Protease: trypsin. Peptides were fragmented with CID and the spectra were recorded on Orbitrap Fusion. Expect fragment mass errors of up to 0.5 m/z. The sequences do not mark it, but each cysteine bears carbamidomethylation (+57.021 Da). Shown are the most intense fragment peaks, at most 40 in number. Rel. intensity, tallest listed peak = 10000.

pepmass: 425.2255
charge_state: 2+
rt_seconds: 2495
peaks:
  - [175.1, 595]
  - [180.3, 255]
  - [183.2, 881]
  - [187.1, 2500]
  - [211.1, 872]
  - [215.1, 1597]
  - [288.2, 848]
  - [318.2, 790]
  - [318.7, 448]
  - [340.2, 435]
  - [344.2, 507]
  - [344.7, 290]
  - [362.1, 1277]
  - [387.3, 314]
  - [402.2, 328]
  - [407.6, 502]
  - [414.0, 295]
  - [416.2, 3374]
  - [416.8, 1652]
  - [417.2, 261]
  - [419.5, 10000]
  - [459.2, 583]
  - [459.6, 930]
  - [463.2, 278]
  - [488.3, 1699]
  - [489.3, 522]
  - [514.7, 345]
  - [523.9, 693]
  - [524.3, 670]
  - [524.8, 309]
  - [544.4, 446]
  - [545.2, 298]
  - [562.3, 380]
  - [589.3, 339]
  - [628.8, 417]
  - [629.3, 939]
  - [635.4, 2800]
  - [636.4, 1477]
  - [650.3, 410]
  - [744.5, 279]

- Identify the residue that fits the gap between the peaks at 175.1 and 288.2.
  It works out to 113.1, which fits leucine or isoleucine (L/I) (residue mass 113.1).

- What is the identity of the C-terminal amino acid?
  R (arginine).

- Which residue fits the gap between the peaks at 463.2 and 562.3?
  Between the peaks lies a gap of 99.1, matching valine (V), for which the residue mass is 99.1.

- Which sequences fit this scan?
  DVM[+15.9949]TVLR
Probability: 99%

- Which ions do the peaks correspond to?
  y1 (175.1) | y2 (288.2) | y3 (387.3) | y4 (488.3) | y5 (635.4) | y5++ (318.2) | b2 (215.1) | b3 (362.1) | b4 (463.2) | b5 (562.3) | b3-H2O (344.2) | b5-H2O (544.4) | a2 (187.1) | p-H2O++ (416.2) | y4 isotope (489.3) | y5 isotope (636.4)

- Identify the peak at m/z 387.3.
  m/z 387.3 = y3; the last 3 residues (VLR), charge 1+.

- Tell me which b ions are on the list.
  b2, b3, b4 and b5.

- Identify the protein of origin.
  Glycerol-3-phosphate dehydrogenase [NAD(+)] (AB1Y20_003030, A0AB34J9N5), residues 328 to 334.